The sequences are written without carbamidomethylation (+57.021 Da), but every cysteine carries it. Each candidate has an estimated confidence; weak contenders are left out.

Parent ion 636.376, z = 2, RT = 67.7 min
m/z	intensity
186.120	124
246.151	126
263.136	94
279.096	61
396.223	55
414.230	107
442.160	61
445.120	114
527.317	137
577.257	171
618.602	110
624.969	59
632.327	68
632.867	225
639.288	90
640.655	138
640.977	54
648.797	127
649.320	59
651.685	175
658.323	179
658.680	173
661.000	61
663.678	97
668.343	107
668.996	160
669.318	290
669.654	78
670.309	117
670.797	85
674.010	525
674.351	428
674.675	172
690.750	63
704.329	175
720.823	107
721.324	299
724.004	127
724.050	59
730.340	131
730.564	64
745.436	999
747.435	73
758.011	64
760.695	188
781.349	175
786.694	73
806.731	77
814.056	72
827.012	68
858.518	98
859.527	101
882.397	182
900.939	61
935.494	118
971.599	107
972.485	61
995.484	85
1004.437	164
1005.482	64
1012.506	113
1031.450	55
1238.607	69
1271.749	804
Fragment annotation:
m/z 396.223: b5-18
m/z 414.230: b5
m/z 527.317: b6
m/z 745.436: y7
m/z 858.518: y8
m/z 859.527: y8 isotope
m/z 971.599: y9
m/z 1271.749: precursor
Best candidate: GGSVLIPVFAVGR
P(correct): 90%
Explained intensity: 25%
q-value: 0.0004
From protein: Transcription termination factor FttA (fttA, A0A1N5UWI3)
Protein's organism: Cuniculiplasma divulgatum
Neutral mass: 1270.737 Da
Order not fixed by the main ion series: G1-V4, P7-R13

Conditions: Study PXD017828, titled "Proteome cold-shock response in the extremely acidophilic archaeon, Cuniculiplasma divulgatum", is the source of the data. Sample: Cuniculiplasma divulgatum. Conditions of this sample: strain: S5 (JCM 30642T); material: cells; medium: modified DSMZ medium 88. enzyme=trypsin.